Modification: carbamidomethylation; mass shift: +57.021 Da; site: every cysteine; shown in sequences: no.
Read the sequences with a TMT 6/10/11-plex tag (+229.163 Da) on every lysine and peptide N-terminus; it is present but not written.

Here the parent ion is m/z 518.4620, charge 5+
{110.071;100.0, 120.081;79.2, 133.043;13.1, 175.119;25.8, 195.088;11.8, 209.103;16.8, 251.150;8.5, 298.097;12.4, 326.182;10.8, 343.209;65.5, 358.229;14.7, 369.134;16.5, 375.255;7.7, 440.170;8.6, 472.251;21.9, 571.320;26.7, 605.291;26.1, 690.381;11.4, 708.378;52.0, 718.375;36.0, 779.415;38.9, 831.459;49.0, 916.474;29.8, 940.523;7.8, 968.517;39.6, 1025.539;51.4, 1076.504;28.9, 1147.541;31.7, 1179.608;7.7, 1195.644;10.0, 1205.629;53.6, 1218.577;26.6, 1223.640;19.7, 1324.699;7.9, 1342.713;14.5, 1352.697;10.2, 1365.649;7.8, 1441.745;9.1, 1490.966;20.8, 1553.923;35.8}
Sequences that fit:
  QCSILHGPTFAACHAHVEPAR, probability 99%
Elemental formula: C109[13C]4H175N34[15N]O31S2
Precursor error: -0.1 ppm
Matched intensity: 91%
Bonds covered: 17 of 20
Protein match: Mucin-5AC (MUC5AC, P98088)
Organism: Homo sapiens
Precursor neutral mass: 2587.274 Da
Peaks accounted for: imm(H) (110.071) | imm(F) (120.081) | imm(C(cam)) (133.043) | y1 (175.119) | HG internal (195.088) | HA internal (209.103) | LH internal (251.150) | CH internal (298.097) | y3-NH3 (326.182) | y3 (343.209) | b1 (358.229) | ACH internal (369.134) | AACH internal (440.170) | y4 (472.251) | y5 (571.320) | b3 (605.291) | a4 (690.381) | y6 (708.378) | b4 (718.375) | y7 (779.415) | b5 (831.459) | y8 (916.474) | a6 (940.523) | b6 (968.517) | b7 (1025.539) | y9 (1076.504) | y10 (1147.541) | a9 (1195.644) | b9-H2O (1205.629) | y11 (1218.577) | b9 (1223.640) | b10-H2O (1352.697) | y12 (1365.649) | b11 (1441.745)

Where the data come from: The origin of the sample is Homo sapiens. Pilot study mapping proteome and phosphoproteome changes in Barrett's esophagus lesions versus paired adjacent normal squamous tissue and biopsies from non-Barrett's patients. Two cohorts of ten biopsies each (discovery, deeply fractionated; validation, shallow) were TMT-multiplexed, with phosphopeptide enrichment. Sample details: material: esophageal biopsy; multiplexed: Barrett's esophagus, paired adjacent normal and non-Barrett's control biopsies. The proteins had been digested by trypsin. Acquisition instrument: Q Exactive HF-X. Multiply charged fragments may be listed at their singly charged m/z, since the data were charge-deconvoluted.